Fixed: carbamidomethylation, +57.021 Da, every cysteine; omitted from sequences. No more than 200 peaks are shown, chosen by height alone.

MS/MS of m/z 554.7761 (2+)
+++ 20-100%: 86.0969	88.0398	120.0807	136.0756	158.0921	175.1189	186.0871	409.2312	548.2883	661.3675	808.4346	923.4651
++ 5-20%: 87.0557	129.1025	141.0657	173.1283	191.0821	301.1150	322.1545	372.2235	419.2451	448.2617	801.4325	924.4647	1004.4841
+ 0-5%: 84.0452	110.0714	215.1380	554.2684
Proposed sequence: NADFLEMLR (0.99)
Formula: C48H77N13O15S
Intensity explained: 77%
Bonds covered: 6 of 8
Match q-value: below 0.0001
From protein: DNA (cytosine-5-)-methyltransferase (PP_3989, Q88FU3)
Protein's organism: Pseudomonas putida
Neutral mass: 1107.538 Da
What each peak is: 84.0452 E-H2O immonium, 86.0969 L/I immonium, 87.0557 a1, 88.0398 D immonium, 120.0807 F immonium, 158.0921 a2, 175.1189 y1, 186.0871 b2, 301.1150 b3, 419.2451 y3, 548.2883 y4, 661.3675 y5, 808.4346 y6, 923.4651 y7, 924.4647 y7 iso1

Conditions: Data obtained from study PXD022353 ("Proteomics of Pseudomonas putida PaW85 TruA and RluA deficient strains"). Species: Pseudomonas putida KT2440. The digestion used trypsin. Instrument: LTQ Orbitrap XL.